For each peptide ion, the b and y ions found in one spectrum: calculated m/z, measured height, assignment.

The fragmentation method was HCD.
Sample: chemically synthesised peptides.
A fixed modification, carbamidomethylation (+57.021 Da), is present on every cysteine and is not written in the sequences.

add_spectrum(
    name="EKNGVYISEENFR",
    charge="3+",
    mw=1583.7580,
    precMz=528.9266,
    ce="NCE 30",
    peaks=[(781.348,999,"y6"),(565.273,460,"y4"),(691.341,340,"b6"),(694.315,320,"y5"),(436.230,180,"y3"),(175.119,90,"y1"),(804.425,80,"b7"),(528.278,60,"b5"),(894.432,60,"y7"),(322.187,50,"y2"),(372.188,50,"b3"),(391.177,30,"y6++"),(258.145,20,"b2"),(346.174,10,"b6++"),(429.209,10,"b4"),(447.719,10,"y7++"),(891.457,10,"b8")]
)

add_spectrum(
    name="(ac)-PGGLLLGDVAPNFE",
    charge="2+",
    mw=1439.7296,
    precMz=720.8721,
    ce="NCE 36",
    peaks=[(367.198,999,"b4"),(254.114,919,"b3"),(506.225,470,"y4"),(480.282,400,"b5"),(197.092,160,"b2"),(295.129,110,"y2"),(593.366,90,"b6"),(577.262,80,"y5"),(148.060,30,"y1"),(409.172,30,"y3"),(650.387,10,"b7"),(765.414,10,"b8")]
)

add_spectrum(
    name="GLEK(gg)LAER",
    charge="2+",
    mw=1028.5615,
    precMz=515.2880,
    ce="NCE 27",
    peaks=[(488.283,999,"y4"),(859.463,999,"y6"),(730.421,819,"y5"),(375.199,749,"y3"),(486.777,679,"y7++"),(430.235,619,"y6++"),(171.113,519,"b2"),(175.119,500,"y1"),(304.162,400,"y2"),(542.293,300,"b4"),(655.377,260,"b5"),(726.414,160,"b6"),(855.457,120,"b7"),(300.155,100,"b3"),(365.714,90,"y5++")]
)

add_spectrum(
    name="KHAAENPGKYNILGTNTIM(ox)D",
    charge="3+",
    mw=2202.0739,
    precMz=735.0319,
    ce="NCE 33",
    peaks=[(281.080,999,"y2"),(651.321,220,"b6"),(905.466,150,"b17++"),(662.344,140,"b12++"),(266.161,120,"b2"),(718.886,120,"b13++"),(854.942,100,"b16++"),(337.198,80,"b3"),(394.164,70,"y3"),(537.278,70,"b5"),(747.397,60,"b14++"),(797.920,60,"b15++"),(805.395,60,"b8"),(605.802,50,"b11++"),(408.235,40,"b4"),(933.490,40,"b9"),(962.008,40,"b18++"),(548.780,30,"b10++"),(134.045,20,"y1"),(748.374,20,"b7"),(1210.596,20,"b11"),(1323.680,20,"b12"),(403.201,10,"b8++"),(467.249,10,"b9++"),(495.212,10,"y4"),(880.408,10,"y8")]
)

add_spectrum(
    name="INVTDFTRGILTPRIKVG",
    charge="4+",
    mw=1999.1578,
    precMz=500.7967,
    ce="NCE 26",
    peaks=[(591.684,999,"y16+++"),(558.661,659,"y15+++"),(629.699,659,"y17+++"),(837.489,450,"y15++"),(228.134,280,"b2"),(524.979,210,"y14+++"),(786.965,140,"y14++"),(486.637,100,"y13+++"),(729.451,60,"y13++"),(669.441,50,"y6"),(175.108,30,"y2"),(327.203,30,"b3"),(655.917,30,"y12++"),(883.572,30,"y8"),(770.488,20,"y7"),(442.290,10,"y8++")]
)

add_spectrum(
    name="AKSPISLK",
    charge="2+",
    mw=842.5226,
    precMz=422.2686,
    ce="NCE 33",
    peaks=[(644.398,999,"y6"),(557.366,480,"y5"),(347.229,430,"y3"),(200.139,330,"b2"),(147.113,240,"y1"),(260.197,110,"y2"),(287.171,100,"b3"),(386.750,70,"y7++"),(460.313,60,"y4"),(279.186,40,"y5++"),(772.493,40,"y7"),(584.340,10,"b6")]
)

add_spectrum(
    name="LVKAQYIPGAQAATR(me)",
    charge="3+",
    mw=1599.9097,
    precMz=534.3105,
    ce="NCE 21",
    peaks=[(393.217,999,"y8++"),(785.426,619,"y8"),(816.498,330,"b7"),(703.414,290,"b6"),(408.753,130,"b7++"),(352.211,70,"b6++"),(432.257,70,"y4"),(560.315,70,"y5"),(688.374,60,"y7"),(361.219,40,"y3"),(694.886,40,"y13++"),(449.759,30,"y9++"),(213.160,20,"b2"),(521.308,20,"b10++"),(540.350,20,"b5"),(620.856,20,"b12++"),(631.352,20,"y6"),(457.279,10,"b8++"),(585.338,10,"b11++"),(1041.609,10,"b10")]
)

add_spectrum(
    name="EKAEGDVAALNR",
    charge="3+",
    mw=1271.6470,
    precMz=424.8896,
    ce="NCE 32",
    peaks=[(473.283,999,"y4"),(544.320,669,"y5"),(402.246,579,"y3"),(630.273,290,"b6"),(289.162,250,"y2"),(175.119,210,"y1"),(729.341,90,"b7"),(329.182,70,"b3"),(258.145,60,"b2"),(237.145,30,"y4++"),(458.225,30,"b4"),(643.389,30,"y6"),(201.627,20,"y3++"),(800.378,20,"b8"),(272.664,10,"y5++")]
)

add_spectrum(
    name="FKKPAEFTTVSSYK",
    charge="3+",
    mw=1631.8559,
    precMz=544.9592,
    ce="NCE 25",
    peaks=[(684.356,999,"y6"),(484.240,666,"y4"),(583.309,666,"y5"),(785.404,666,"y7"),(424.737,533,"b7++"),(679.354,533,"y12++"),(475.261,466,"b8++"),(701.398,333,"b6"),(351.203,266,"b6++"),(525.785,266,"b9++"),(276.171,200,"b2"),(932.472,200,"y8"),(147.113,133,"y1"),(393.206,133,"y7++"),(397.208,133,"y3"),(575.319,133,"b10++"),(743.401,133,"y13++"),(848.466,133,"b7"),(310.176,67,"y2"),(342.682,67,"y6++"),(466.740,67,"y8++"),(615.306,67,"y11++")]
)